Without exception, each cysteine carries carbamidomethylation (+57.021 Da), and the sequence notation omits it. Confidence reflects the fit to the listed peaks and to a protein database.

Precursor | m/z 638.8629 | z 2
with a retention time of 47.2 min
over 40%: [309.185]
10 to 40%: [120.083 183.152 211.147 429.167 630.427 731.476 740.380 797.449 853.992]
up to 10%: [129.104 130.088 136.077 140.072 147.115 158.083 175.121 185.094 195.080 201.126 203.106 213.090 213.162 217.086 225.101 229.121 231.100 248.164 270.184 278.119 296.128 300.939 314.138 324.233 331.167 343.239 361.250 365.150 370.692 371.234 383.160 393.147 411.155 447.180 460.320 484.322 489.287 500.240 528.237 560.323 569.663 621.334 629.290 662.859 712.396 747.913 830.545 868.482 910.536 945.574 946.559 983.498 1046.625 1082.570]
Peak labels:
ion	m/z
y1-18	129.104
y1-17	130.088
y1	147.115
a2	203.106
b2-18	213.090
b2	231.100
y2	248.164
internal-GLV	270.184
b3-18	314.138
y3-18	343.239
y3	361.250
internal-VTGL	371.234
b4-18	429.167
b4	447.180
y4	460.320
b5-18	528.237
b6-18	629.290
y6	630.427
y7	731.476
y8	830.545
y9	945.574
y10	1046.625
Suggested sequence: ETTDVTGLVLTK
Estimated confidence: firm, 99%
PTMs: none; Molecular formula: C55H97N13O21; Monoisotopic mass: 1275.6922 Da; Mass error: +14.9 ppm; Intensity explained: 32%; Precursor neutral mass: 1275.711 Da; Residues whose order the peaks leave open: E1-T2, G7-L8

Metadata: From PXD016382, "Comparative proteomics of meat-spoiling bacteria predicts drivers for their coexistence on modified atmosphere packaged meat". Conditions of this sample: material: bacterial cells; medium: meat simulation medium; time: exponential growth phase. The sample was digested using trypsin. Data were collected with HCD fragmentation on Q Exactive HF-X.